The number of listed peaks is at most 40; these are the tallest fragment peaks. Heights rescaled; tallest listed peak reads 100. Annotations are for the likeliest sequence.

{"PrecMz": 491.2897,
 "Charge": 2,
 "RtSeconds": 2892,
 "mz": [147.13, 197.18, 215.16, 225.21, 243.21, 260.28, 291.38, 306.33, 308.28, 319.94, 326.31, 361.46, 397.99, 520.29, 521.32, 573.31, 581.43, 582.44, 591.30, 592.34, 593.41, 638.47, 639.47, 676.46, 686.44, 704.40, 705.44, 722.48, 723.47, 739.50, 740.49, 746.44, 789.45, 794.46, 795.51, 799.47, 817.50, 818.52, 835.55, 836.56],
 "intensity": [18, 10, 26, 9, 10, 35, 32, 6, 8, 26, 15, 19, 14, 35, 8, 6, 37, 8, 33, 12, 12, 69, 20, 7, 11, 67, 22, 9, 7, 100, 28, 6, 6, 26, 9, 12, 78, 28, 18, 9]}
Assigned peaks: {"147.13": "y1+ +K", "260.28": "y2+ +L", "581.43": "y5+ +HAL", "291.38": "y5++", "638.47": "y6+ +G", "319.94": "y6++", "739.50": "y7+ +T", "243.21": "b2+ +EL", "722.48": "b7+", "835.55": "b8+ +L", "225.21": "b2-H2O+", "326.31": "b3-H2O+", "520.29": "b5-H2O+", "591.30": "b6-H2O+", "704.40": "b7-H2O+", "817.50": "b8-H2O+", "215.16": "a2+", "521.32": "b5-H2O+ iso1", "582.44": "y5+ iso1", "592.34": "b6-H2O+ iso1", "639.47": "y6+ iso1", "705.44": "b7-H2O+ iso1", "740.49": "y7+ iso1", "818.52": "b8-H2O+ iso1", "836.56": "b8+ iso1"}
Candidates:
* ELTGHALLK, 0.99
Mods: none | Chemical formula: C44H76N12O13 | Cleavages seen: 5 of 8 | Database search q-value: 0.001 | Source protein: Small ribosomal subunit protein uS4A (rpsD1, Q6MJ35) | Residues: 86-94 | Protein's organism: Bdellovibrio bacteriovorus | Measured neutral mass: 980.565 Da | Order not fixed by the main ion series: E1-L2, H5-L7

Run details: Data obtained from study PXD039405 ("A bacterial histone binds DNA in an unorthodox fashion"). The sample: organism: Bdellovibrio bacteriovorus; material: cells; extract: sucrose gradient top fraction (soluble cytosolic proteins); method: LTQ Orbitrap Velos, CID, 120 min stepped gradient. Digestion of the proteins employed trypsin. Precursors were fragmented using CID. Fragment masses are of low resolution, good to about 0.5 m/z.